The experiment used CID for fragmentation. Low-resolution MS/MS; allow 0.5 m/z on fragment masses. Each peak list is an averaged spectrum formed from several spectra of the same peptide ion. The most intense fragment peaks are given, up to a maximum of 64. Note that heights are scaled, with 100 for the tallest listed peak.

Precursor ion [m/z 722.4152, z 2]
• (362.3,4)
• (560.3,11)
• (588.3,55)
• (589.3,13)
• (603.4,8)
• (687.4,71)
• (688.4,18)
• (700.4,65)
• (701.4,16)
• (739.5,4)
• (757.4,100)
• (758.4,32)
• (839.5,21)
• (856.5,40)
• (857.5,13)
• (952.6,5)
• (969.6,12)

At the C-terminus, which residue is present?
Lysine [K].

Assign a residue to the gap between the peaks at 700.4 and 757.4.
Gap of 57.0 observed, consistent with residue mass 57.0 for glycine (G).

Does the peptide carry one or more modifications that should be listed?
Yes. Modification list: an iTRAQ 4-plex tag on the N-terminus, carbamidomethylation on C2 and an iTRAQ 4-plex tag on K12.

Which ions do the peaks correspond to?
- b2, 362.3
- a4, 560.3
- b4, 588.3
- b4+i, 589.3
- y5, 603.4
- b5, 687.4
- b5+i, 688.4
- y6, 700.4
- y6+i, 701.4
- y7-H2O, 739.5
- y7, 757.4
- y7+i, 758.4
- y8-NH3, 839.5
- y8, 856.5
- y8+i, 857.5
- y9-NH3, 952.6
- y9, 969.6

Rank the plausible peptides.
  [+144.1021]-GC[+57.0215]LLVGPPGTGK[+144.1021]: secure, 99%